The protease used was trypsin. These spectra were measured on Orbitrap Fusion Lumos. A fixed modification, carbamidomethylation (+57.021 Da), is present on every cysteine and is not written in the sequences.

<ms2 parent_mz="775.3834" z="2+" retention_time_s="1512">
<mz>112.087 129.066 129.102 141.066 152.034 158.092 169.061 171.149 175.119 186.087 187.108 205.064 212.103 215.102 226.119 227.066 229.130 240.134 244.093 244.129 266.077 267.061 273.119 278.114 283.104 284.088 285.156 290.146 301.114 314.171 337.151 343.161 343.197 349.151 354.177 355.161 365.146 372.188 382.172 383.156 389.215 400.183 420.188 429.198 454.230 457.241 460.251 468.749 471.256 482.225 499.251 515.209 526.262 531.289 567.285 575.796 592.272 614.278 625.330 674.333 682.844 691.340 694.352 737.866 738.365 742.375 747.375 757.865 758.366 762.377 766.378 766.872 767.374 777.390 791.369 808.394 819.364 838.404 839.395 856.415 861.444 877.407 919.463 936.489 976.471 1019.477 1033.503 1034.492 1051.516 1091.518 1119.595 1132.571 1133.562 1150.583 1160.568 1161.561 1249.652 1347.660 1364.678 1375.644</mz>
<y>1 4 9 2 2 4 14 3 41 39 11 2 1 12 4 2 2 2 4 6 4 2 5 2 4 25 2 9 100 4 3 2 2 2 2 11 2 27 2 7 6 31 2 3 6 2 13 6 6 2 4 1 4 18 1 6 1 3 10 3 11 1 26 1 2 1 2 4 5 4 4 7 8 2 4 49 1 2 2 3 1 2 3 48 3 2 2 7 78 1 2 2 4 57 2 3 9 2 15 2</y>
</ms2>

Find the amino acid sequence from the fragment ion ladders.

A precursor at m/z 775.3834 with charge 2+ means a neutral mass of 1548.752 Da.

y fragments, read from the C-terminus, starting with one water and one proton (19.018):
y1 175.119: +156.101 = R
y2 290.146: +115.027 = D
y3 389.215: +99.069 = V
y4 460.251: +71.036 = A
y5 531.289: +71.038 = A
y6 694.352: +163.063 = Y
y7 808.394: +114.042 = N
y8 936.489: +128.095 = K
y9 1051.516: +115.027 = D
y10 1150.583: +99.067 = V
y11 1249.652: +99.069 = V
y12 1364.678: +115.026 = D
Delta (MH+ - last y): 185.08 = a gap (could be A + N, or G + Q, in either order)

From a start of one proton (1.007), the b ions read from the N-terminal end:
b2 186.087: +185.080 = a gap (could be A + N, or G + Q, in either order)
b3 301.114: +115.027 = D
b4 400.183: +99.069 = V
b5 499.251: +99.068 = V
b6 614.278: +115.027 = D
b7 742.375: +128.097 = K
b8 856.415: +114.040 = N
b9 1019.477: +163.062 = Y
b11 1161.561: +142.084 = possibly A + A
b13 1375.644: +214.083 = a gap (could be D + V, in either order)
Last b -> MH+ - H2O (whole peptide): 156.10 = R

Putting the steps together: (185.080 Da)DVVDKNYAAVDR. This is not a full sequence.

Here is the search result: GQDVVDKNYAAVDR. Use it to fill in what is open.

185.080 Da is GQ, whose residues add up to 185.080.
The peptide's calculated mass is 1548.753 Da.

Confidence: 99%
Annotated peaks: {"301.114": "b3", "1051.516": "y9", "1150.583": "y10", "808.394": "y7", "936.489": "y8", "175.119": "y1", "186.087": "b2", "400.183": "b4", "372.188": "y3-NH3", "694.352": "y6", "284.088": "b3-NH3", "531.289": "y5", "1364.678": "y12", "169.061": "b2-NH3", "460.251": "y4", "215.102": "internal-DV", "682.844": "y12^2", "187.108": "internal-DV-CO", "625.330": "y11^2", "1249.652": "y11", "290.146": "y2", "767.374": "precursor-NH3^2 isotope", "766.872": "precursor-NH3^2", "383.156": "b4-NH3", "1034.492": "y9-NH3", "575.796": "y10^2", "389.215": "y3", "244.129": "internal-DK", "471.256": "a5", "468.749": "y8^2", "273.119": "a3", "283.104": "b3-H2O", "1133.562": "y10-NH3", "526.262": "y9^2", "158.092": "a2", "499.251": "b5", "244.093": "internal-QD", "791.369": "y7-NH3", "766.378": "precursor-H2O^2", "314.171": "internal-DVV", "856.415": "b8", "919.463": "y8-NH3", "1161.561": "b11", "614.278": "b6", "429.198": "internal-DVVD", "674.333": "y12-NH3^2", "839.395": "b8-NH3", "738.365": "y13-NH3^2", "349.151": "internal-NYA", "1033.503": "y9-H2O", "343.197": "internal-VDK", "1375.644": "b13", "1132.571": "y10-H2O", "382.172": "b4-H2O", "1347.660": "y12-NH3", "420.188": "internal-NYAA", "482.225": "b5-NH3", "278.114": "internal-NY", "343.161": "internal-QDV", "457.241": "internal-VDKN", "1019.477": "b9", "838.404": "b8-H2O", "567.285": "y10-NH3^2", "112.087": "imm R-NH3", "737.866": "y13-H2O^2", "742.375": "b7"}